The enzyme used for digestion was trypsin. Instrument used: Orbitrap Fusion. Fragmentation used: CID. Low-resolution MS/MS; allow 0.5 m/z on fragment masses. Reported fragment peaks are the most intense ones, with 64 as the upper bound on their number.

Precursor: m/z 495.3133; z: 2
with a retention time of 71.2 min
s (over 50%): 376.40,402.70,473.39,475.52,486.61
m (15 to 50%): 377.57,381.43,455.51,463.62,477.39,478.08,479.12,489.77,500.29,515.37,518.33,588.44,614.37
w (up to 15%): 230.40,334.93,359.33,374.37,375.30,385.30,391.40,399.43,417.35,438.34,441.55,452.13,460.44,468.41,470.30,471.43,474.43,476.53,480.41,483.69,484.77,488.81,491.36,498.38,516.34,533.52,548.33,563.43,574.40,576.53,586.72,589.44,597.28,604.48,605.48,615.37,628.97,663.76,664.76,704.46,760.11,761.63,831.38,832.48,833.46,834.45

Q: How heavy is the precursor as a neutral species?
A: Applying (m/z − 1.00728) × 2 yields 988.612 Da.

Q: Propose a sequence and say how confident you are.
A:
  SSNILVK(tmt), 0.90

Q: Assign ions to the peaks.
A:
376.40 → y1
475.52 → y2
588.44 → y3
452.13 → y6^2
515.37 → b5
614.37 → b6
359.33 → y1-NH3
385.30 → b4-NH3
498.38 → b5-NH3
486.61 → prec-H2O^2
377.57 → y1 13C
476.53 → y2 13C
516.34 → b5 13C
589.44 → y3 13C
615.37 → b6 13C

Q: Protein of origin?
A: TGF-beta receptor type-2 (Tgfbr2, Q62312), residues 382 to 388.